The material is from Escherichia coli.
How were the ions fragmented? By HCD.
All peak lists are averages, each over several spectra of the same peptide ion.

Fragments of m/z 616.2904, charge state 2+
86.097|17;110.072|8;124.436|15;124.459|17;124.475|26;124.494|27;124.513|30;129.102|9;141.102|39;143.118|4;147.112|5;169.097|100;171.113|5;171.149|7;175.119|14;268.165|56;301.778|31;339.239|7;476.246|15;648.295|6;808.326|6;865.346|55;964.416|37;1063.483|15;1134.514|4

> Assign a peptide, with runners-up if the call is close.
PAVVGC[Carbamidomethyl]GDATER
Est. probability: 99%
Also possible: none found

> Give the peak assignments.
141.102	a_2
143.118	internal AV-CO
169.097	b_2
171.113	internal AV
175.119	y_1
268.165	b_3
476.246	y_4
648.295	y_6
808.326	y_7
865.346	y_8
964.416	y_9
1063.483	y_10
1134.514	y_11

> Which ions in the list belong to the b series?
b2 and b3.

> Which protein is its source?
Phosphoenolpyruvate synthase (ppsA, P23538), residues 432 to 443.

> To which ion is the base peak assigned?
The ion at m/z 169.097 is b_2, corresponding to the first 2 residues (PA), charge 1+.

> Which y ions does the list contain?
y1, y4, y6, y7, y8, y9, y10 and y11.